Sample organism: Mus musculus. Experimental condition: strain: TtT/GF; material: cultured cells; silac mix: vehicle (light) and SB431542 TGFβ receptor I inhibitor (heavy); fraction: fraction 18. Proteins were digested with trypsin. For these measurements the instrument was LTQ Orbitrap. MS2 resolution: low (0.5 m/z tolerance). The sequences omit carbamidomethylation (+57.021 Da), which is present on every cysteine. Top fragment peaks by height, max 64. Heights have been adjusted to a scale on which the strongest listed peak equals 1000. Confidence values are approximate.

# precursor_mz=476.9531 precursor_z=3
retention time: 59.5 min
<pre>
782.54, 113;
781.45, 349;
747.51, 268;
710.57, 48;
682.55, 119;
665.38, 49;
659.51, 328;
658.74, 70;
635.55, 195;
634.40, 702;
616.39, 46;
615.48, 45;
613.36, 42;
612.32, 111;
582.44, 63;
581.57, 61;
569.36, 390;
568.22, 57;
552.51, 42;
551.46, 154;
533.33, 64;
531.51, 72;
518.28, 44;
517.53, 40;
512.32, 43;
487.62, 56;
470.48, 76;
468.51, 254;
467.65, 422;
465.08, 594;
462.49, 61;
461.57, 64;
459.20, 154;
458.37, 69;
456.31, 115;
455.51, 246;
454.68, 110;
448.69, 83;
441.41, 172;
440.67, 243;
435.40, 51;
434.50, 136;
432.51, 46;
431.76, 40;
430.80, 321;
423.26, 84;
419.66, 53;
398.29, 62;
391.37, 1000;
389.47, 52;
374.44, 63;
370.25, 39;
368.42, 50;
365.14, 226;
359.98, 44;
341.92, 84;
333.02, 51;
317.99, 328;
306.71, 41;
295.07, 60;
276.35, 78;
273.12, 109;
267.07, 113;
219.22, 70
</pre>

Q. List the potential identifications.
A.
1) K[+6.0201]GDILTLLNSTNK[+6.0201] [99%]

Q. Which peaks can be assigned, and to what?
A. {"y(2)": 267.07, "y(3)": 368.42, "y(4)": 455.51, "y(5)": 569.36, "y(6)": 682.55, "y(6)^2+": 341.92, "y(7)^2+": 398.29, "y(8)^2+": 448.69, "b(5)": 533.33, "b(6)": 634.40, "b(6)^2+": 317.99, "b(7)": 747.51, "b(7)^2+": 374.44, "b(8)^2+": 430.80, "b(10)^2+": 531.51, "b(6) M+1": 635.55}